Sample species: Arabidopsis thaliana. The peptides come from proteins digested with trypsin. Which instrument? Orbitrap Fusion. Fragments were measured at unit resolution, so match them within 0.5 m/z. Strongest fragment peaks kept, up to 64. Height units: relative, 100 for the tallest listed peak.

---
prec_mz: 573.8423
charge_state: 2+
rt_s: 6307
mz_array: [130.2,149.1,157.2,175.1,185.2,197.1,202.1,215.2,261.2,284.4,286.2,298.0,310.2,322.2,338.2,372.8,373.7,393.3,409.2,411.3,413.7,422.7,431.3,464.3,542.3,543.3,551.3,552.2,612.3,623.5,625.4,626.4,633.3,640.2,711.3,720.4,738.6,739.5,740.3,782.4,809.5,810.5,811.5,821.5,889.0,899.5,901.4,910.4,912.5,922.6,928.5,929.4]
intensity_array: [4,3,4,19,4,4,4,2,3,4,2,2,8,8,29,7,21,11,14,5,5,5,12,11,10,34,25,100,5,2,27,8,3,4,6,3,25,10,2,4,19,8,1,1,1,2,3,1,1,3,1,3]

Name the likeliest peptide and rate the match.
1) (-17.03)-QILALTLTYK (0.99)

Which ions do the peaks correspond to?
130.2 -> y1-NH3; 197.1 -> a2; 310.2 -> y2 or a3; 338.2 -> b3; 393.3 -> y3-H2O; 409.2 -> b4; 411.3 -> y3; 623.5 -> b6; 625.4 -> y5; 626.4 -> y5 isotope; 720.4 -> y6-H2O; 738.6 -> y6; 739.5 -> y6 isotope; 809.5 -> y7; 810.5 -> y7 isotope; 922.6 -> y8

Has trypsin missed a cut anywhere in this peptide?
There are none.

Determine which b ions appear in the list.
b3, b4 and b6.

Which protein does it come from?
Tripeptidyl-peptidase 2 (TPP2, F4JVN6), residues 939 to 948; the same sequence is also encoded elsewhere (other genes: 3).